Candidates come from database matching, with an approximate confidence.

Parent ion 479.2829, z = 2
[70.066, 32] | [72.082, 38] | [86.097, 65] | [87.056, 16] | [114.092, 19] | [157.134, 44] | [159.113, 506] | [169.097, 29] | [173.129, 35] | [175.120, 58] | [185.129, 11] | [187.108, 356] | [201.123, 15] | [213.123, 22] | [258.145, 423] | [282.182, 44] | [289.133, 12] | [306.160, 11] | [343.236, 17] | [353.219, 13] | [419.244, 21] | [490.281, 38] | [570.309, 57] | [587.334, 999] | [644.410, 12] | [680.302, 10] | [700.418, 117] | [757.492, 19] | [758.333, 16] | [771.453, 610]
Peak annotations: 175.12 y1 +R | 306.16 y2 +M | 419.24 y3 +I | 490.28 y4 +A | 587.33 y5 +P | 700.42 y6 +L | 771.45 y7 +A | 187.11 b2 +SV | 258.15 b3 +A | 289.13 y2-NH3 | 570.31 y5-NH3 | 169.10 b2-H2O | 353.22 b4-H2O | 159.11 a2 | 157.13 AL-CO internal | 185.13 AL internal | 282.18 ALP internal | 70.07 imm. P | 72.08 imm. V | 86.10 imm. L/I
First choice: SVALPAIMR, 0.99
PTMs: none
Molecular formula: C42H76N12O11S
Calculated mass: 956.5477 Da
Precursor error: +3.7 ppm
Explained intensity: 95%
Cleavages seen: 7 of 8
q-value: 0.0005
Organism: Homo sapiens
Precursor neutral mass: 956.551 Da
Residues whose order the peaks leave open: S1-V2

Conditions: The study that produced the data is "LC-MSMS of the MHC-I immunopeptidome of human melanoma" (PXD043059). The origin of the sample is Homo sapiens. The sample: extract: MHC class I immunoprecipitated peptides. These are peptides measured without any protease digest. Instrument for these spectra: orbitrap.